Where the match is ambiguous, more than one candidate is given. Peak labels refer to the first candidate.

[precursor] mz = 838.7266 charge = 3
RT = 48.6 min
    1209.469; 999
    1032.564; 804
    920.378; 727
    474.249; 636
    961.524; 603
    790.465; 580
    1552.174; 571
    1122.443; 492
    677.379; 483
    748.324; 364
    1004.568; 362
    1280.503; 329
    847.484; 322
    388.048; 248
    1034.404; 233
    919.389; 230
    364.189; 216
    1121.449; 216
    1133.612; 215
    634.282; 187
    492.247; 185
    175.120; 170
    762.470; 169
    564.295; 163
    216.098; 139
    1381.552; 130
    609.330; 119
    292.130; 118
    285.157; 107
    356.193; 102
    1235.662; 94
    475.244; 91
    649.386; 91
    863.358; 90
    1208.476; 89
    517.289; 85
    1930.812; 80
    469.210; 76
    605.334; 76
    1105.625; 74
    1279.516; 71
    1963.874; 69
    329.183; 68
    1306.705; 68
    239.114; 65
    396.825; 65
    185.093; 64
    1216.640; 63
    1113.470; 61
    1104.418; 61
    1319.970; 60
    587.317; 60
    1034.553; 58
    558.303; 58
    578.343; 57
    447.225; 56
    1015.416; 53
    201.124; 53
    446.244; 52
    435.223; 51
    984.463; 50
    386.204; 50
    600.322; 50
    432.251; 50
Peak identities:
1209.469 → y11+
1032.564 → b9+
920.378 → y8+
474.249 → y4+
961.524 → b8+
790.465 → b6+
1122.443 → y10+
677.379 → b5+
748.324 → y6+
1004.568 → a9+
1280.503 → y12+
847.484 → b7+
919.389 → y18++
1133.612 → b10+
634.282 → y5+
175.120 → y1+
762.470 → a6+
564.295 → b4+
1381.552 → y13+
285.157 → internal IGN
356.193 → internal IGNA
649.386 → a5+
863.358 → y7+
1105.625 → a10+
1216.640 → b11-H2O+
1104.418 → y10-H2O+
558.303 → b10-H2O++
ID: RPYFIIGNATTASSDGN(deam)NC(cam)PAMR
Match probability: 95%
Close rivals: none in contention
Formula: C105H164N32O36S2
Share of listed intensity explained: 69%
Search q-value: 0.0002
From protein: Lipoprotein (FUT82_13940, A0A0B7GWM5)
Observed mass: 2513.158 Da
Order not shown by the fragments: R1-F4, S14-D15, P20-M22

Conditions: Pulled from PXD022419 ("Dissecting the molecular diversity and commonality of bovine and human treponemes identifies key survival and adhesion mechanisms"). Conditions of this sample: organism: Treponema phagedenis; material: cell pellet. Digestion enzyme: trypsin. Data were collected on Q Exactive.